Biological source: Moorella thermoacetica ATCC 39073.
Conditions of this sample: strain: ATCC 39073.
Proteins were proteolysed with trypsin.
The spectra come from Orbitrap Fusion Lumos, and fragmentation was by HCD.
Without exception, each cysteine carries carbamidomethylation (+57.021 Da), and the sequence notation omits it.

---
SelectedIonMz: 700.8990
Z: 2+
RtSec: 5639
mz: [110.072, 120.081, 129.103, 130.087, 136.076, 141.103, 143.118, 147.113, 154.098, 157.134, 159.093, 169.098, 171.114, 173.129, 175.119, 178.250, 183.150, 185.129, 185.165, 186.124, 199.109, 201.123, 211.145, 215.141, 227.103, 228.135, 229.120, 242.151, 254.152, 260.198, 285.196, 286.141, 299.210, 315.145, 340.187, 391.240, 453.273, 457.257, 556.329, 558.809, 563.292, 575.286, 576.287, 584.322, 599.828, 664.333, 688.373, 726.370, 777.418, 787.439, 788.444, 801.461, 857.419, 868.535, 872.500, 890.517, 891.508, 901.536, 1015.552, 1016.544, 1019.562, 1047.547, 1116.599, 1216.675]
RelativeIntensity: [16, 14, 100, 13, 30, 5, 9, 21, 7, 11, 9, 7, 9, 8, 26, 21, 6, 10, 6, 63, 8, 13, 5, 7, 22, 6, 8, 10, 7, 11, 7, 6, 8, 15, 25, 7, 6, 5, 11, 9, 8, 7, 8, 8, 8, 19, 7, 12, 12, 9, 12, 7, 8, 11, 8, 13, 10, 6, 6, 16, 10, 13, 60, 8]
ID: VGKPELITGDMIK
Assignment confidence: 99%
Mods: none
Calculated monoisotopic mass: 1399.7745 Da
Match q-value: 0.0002
Protein's organism: Moorella thermoacetica
Observed mass: 1399.783 Da
Specificity: one end was not made by the enzyme
Residues the ladder does not order: V1-K3, G9-D10
Matched peaks:
y1+: 147.113
y2+: 260.198
y3+: 391.240
y5+: 563.292
y6+: 664.333
y7+: 777.418
y8+: 890.517
y9+: 1019.562
y10+: 1116.599
y10++: 558.809
b3+: 285.196
y1-NH3+: 130.087
y8-H2O+: 872.500
a2+: 129.103
internal-PEL: 340.187
internal-PELI: 453.273